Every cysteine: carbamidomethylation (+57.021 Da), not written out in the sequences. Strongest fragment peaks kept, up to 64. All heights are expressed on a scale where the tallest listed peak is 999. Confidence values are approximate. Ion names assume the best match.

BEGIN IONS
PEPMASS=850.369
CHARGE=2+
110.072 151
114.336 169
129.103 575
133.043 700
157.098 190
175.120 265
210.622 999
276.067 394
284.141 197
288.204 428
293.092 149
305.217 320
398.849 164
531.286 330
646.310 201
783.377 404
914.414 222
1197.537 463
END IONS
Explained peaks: immonium H at 110.072, a2 at 129.103, immonium C(cam) at 133.043, b2 at 157.098, y1 at 175.120, int CD at 276.067, int PW at 284.141, y2 at 288.204, y5 at 531.286, y6 at 646.310, y7 at 783.377, y8 at 914.414, y10 at 1197.537
Interpretation: GVCDAPWMHDGGEIR
ID confidence: near certain
Not ruled out: none found
PTMs: only the fixed ones
Molecular formula: C71H106N22O23S2
Theoretical neutral mass: 1698.7243 Da
Bond coverage: 8 of 14
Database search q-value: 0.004
Species: Cupriavidus necator
Measured neutral mass: 1698.723 Da

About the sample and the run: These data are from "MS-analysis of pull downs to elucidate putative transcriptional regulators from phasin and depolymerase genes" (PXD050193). Sample: Cupriavidus necator H16. Cleaved with trypsin. The experiment used Q Exactive HF as its mass spectrometer. Note that fragments of known charge are reported as if singly charged.